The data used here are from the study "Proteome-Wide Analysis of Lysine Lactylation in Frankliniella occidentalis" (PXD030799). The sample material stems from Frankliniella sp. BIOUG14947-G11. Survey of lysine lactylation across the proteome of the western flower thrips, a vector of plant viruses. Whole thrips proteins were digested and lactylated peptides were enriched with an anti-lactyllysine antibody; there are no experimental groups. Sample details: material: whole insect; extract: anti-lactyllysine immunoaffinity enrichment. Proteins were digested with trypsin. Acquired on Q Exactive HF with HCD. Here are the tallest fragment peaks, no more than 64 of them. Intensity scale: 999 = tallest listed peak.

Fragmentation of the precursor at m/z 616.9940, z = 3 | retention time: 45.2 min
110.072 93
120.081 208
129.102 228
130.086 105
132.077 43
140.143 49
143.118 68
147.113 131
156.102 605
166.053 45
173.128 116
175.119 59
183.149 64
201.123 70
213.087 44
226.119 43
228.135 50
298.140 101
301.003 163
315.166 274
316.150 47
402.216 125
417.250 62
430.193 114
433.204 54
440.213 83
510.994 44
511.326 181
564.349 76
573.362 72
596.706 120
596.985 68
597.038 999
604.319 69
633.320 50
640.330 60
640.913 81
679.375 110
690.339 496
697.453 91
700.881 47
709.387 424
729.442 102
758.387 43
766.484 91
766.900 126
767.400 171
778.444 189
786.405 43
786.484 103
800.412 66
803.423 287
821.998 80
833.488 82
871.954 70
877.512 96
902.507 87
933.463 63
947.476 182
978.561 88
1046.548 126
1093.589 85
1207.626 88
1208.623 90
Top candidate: IKDAIDSGFVLGK[+72.0211]DGNK
Est. probability: 0.40
Assignments:
110.072 93 unassigned
120.081 208 imm F
129.102 228 y1-H2O
130.086 105 y1-NH3
132.077 43 unassigned
140.143 49 unassigned
143.118 68 unassigned
147.113 131 y1
156.102 605 unassigned
166.053 45 unassigned
173.128 116 unassigned
175.119 59 unassigned
183.149 64 unassigned
201.123 70 unassigned
213.087 44 unassigned
226.119 43 unassigned
228.135 50 unassigned
298.140 101 IDS-H2O internal
301.003 163 unassigned
315.166 274 KDA internal
316.150 47 IDS internal
402.216 125 y7^2
417.250 62 GFVL internal
430.193 114 GK[+72.0211]DG internal
433.204 54 y4
440.213 83 unassigned
510.994 44 unassigned
511.326 181 unassigned
564.349 76 unassigned
573.362 72 unassigned
596.706 120 unassigned
596.985 68 unassigned
597.038 999 unassigned
604.319 69 unassigned
633.320 50 y5
640.330 60 unassigned
640.913 81 unassigned
679.375 110 unassigned
690.339 496 y6
697.453 91 unassigned
700.881 47 unassigned
709.387 424 unassigned
729.442 102 unassigned
758.387 43 unassigned
766.484 91 unassigned
766.900 126 unassigned
767.400 171 unassigned
778.444 189 unassigned
786.405 43 y7-NH3
786.484 103 unassigned
800.412 66 b8
803.423 287 y7
821.998 80 unassigned
833.488 82 unassigned
871.954 70 unassigned
877.512 96 unassigned
902.507 87 unassigned
933.463 63 unassigned
947.476 182 b9
978.561 88 unassigned
1046.548 126 b10
1093.589 85 unassigned
1207.626 88 unassigned
1208.623 90 unassigned